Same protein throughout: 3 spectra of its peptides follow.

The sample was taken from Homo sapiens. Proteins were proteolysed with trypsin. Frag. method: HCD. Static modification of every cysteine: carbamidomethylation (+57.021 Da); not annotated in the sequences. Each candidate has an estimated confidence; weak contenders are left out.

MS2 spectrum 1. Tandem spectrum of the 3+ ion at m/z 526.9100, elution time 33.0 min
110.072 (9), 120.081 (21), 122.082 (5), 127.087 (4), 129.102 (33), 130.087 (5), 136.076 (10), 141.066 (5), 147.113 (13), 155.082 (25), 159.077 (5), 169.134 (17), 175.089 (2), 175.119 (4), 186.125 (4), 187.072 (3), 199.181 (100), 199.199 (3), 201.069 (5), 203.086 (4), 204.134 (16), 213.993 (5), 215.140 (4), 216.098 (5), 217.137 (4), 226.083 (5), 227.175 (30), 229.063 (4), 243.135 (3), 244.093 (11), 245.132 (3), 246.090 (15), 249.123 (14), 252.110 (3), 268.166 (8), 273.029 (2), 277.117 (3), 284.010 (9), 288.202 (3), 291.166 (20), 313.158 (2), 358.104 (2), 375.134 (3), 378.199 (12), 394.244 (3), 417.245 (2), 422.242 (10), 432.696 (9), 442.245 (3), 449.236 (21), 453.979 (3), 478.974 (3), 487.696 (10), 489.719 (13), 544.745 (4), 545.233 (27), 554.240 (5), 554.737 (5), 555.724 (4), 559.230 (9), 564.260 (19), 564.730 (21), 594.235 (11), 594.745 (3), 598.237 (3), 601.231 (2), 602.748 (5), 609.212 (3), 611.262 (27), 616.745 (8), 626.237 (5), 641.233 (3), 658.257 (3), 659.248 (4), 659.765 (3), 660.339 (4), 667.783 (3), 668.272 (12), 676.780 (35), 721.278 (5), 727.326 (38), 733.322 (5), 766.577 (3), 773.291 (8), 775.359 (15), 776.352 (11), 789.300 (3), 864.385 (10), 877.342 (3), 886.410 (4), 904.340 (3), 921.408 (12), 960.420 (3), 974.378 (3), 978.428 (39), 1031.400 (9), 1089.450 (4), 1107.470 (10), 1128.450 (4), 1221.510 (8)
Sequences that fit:
#1 ILMNEGGHYN[Deamidated]ASSGK [90%]
Peak labels: 110.072 (immonium H), 129.102 (y(1)-H2O+), 130.087 (y(1)-NH3+), 136.076 (immonium Y), 141.066 (AS-H2O internal), 147.113 (y(1)+), 159.077 (AS internal), 186.125 (y(2)-H2O+), 187.072 (EG internal), 199.181 (a(2)+), 204.134 (y(2)+), 216.098 (NE-CO internal), 217.137 (LM-CO internal), 226.083 (NE-H2O internal), 227.175 (b(2)+), 244.093 (NE internal), 245.132 (LM internal), 246.090 (MN internal), 252.110 (GGH internal), 291.166 (y(3)+), 375.134 (MNE internal), 378.199 (y(4)+), 432.696 (y(8)++), 449.236 (y(5)+), 489.719 (y(10)++), 545.233 (y(11)-H2O++), 554.240 (y(11)++), 554.737 (y(11)++ 13C), 564.260 (y(6)+), 602.748 (y(12)-NH3++), 611.262 (y(12)++), 668.272 (y(13)-NH3++), 676.780 (y(13)++), 727.326 (y(7)+), 733.322 (y(14)++), 864.385 (y(8)+), 921.408 (y(9)+), 960.420 (y(10)-H2O+), 978.428 (y(10)+), 1089.450 (y(11)-H2O+), 1107.470 (y(11)+), 1221.510 (y(12)+)

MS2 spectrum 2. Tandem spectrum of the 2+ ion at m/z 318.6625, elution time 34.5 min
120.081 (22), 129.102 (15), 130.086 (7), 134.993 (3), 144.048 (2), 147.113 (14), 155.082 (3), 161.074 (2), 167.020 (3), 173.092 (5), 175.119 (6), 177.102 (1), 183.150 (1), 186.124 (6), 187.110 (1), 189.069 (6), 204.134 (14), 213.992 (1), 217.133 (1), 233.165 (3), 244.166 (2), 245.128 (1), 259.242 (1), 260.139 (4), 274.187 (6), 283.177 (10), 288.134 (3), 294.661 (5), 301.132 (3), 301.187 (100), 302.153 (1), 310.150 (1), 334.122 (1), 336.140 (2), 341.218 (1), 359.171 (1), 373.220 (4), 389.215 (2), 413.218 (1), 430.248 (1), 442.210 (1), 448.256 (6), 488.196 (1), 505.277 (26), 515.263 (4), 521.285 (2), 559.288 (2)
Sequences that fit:
#1 MGFPGK [98%]
Peak labels: 120.081 (immonium F), 129.102 (y(1)-H2O+), 130.086 (y(1)-NH3+), 147.113 (y(1)+), 155.082 (PG internal), 161.074 (a(2)+), 186.124 (y(2)-H2O+), 187.110 (y(2)-NH3+), 189.069 (b(2)+), 204.134 (y(2)+), 217.133 (FP-CO internal), 245.128 (FP internal), 283.177 (y(3)-H2O+), 301.187 (y(3)+), 310.150 (precursor-NH3++), 336.140 (b(3)+), 359.171 (GFPG internal), 430.248 (y(4)-H2O+), 448.256 (y(4)+), 505.277 (y(5)+)

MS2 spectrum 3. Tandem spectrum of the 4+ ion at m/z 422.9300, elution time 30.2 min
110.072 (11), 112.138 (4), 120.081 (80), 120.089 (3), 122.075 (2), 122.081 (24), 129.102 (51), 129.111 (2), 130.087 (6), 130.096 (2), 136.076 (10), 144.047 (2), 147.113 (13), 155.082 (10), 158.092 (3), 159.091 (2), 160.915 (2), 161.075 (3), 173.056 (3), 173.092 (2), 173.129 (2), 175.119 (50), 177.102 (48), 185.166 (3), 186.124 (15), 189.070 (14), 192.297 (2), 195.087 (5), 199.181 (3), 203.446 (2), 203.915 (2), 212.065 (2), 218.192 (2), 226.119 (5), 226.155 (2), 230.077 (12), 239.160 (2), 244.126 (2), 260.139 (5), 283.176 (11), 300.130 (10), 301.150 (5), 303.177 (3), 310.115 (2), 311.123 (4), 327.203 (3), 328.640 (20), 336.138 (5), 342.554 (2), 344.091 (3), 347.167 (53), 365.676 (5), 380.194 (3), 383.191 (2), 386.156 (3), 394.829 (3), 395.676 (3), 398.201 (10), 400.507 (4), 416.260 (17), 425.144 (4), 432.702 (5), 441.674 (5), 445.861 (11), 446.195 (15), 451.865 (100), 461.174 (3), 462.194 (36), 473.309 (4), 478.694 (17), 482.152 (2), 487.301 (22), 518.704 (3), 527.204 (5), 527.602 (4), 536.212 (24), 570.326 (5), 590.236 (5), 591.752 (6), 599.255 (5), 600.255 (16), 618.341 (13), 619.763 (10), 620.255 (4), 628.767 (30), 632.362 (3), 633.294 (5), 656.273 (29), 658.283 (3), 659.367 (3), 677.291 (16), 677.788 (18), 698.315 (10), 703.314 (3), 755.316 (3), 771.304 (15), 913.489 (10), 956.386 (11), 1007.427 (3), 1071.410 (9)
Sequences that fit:
#1 MGFPGKDGQDGHDGDR [90%]
Peak labels: 110.072 (immonium H), 120.081 (immonium F), 155.082 (PG internal), 158.092 (y(1)-NH3+), 161.075 (a(2)+), 173.056 (DG internal), 175.119 (y(1)+), 186.124 (GK internal), 189.070 (b(2)+), 195.087 (GH internal), 283.176 (PGK internal), 300.130 (y(5)++), 301.150 (GKD internal), 310.115 (DGH internal), 328.640 (y(6)++), 336.138 (b(3)+), 347.167 (y(3)+), 386.156 (y(7)++), 395.676 (b(8)++), 398.201 (PGKD internal), 400.507 (y(11)+++), 425.144 (DGHD internal), 441.674 (y(8)-NH3++), 451.865 (y(13)+++), 462.194 (y(4)+), 478.694 (y(9)++), 527.204 (y(10)-H2O++), 536.212 (y(10)++), 599.255 (y(5)+), 600.255 (y(11)++), 619.763 (y(12)-H2O++), 620.255 (y(12)-NH3++), 628.767 (y(12)++), 656.273 (y(6)+), 677.291 (y(13)++), 677.788 (y(13)++ 13C), 771.304 (y(7)+), 956.386 (y(9)+), 1071.410 (y(10)+)

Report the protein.
Complement C1q tumor necrosis factor-related protein 2 (C1QTNF2, Q9BXJ5).

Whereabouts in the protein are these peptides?
MGFPGK (60-65), MGFPGKDGQDGHDGDR (60-75), ILMNEGGHYNASSGK (172-186).

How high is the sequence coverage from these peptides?
31 of 285 residues; coverage 11%.